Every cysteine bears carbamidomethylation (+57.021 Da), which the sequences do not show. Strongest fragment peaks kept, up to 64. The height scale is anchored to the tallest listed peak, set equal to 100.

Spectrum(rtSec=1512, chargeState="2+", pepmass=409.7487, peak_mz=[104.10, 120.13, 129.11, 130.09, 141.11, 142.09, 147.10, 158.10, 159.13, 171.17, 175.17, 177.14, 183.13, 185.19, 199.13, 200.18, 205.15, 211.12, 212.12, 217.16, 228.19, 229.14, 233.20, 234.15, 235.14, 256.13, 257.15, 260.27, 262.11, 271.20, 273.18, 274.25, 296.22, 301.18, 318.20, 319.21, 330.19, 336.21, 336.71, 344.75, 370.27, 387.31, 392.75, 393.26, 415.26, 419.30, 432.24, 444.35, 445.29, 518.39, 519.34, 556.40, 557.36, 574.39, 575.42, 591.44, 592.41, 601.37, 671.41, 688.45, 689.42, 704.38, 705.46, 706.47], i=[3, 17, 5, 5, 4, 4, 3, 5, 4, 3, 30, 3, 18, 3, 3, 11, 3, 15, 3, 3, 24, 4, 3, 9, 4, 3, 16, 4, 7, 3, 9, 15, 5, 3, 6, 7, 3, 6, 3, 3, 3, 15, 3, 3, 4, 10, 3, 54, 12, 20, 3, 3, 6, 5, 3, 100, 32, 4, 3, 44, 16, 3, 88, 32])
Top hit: INFGIVR, very strong
Formula: C38H63N11O9; Precursor mass error: +2.2 ppm; Explained intensity: 72%; Bonds covered: 6 of 6; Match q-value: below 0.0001; Source protein: Histidine--tRNA ligase (Nmar_0236, A9A304); Taxon: Nitrosopumilus maritimus; Observed mass: 817.483 Da; Order not fixed by the main ion series: none
Fragment annotation: 120.13 = F immonium, 158.10 = y_1-17, 175.17 = y_1, 200.18 = a_2, 211.12 = b_2-17, 228.19 = b_2, 257.15 = y_2-17, 274.25 = y_2, 370.27 = y_3-17, 387.31 = y_3, 415.26 = b_4-17, 432.24 = b_4, 444.35 = y_4, 445.29 = y_4 iso1, 574.39 = y_5-17, 591.44 = y_5, 592.41 = y_5 iso1, 688.45 = y_6-17, 689.42 = y_6-17 iso1, 705.46 = y_6, 706.47 = y_6 iso1

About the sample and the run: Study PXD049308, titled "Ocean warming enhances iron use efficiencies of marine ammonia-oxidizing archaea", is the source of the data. Sampled organism(s): Nitrosopumilus maritimus SCM1. The study asks how growth temperature and iron availability interact to shape iron requirements and iron use efficiency in the marine ammonia-oxidizing archaeon Nitrosopumilus maritimus SCM1. Cultures were grown at 23, 27 and 32 °C under low-iron (250 nM) and high-iron (1.25 µM) conditions, and whole-cell proteomes were compared. Proteins were cut into peptides with trypsin. MS used: Orbitrap Fusion. The fragment scans are low resolution (about ±0.5 m/z).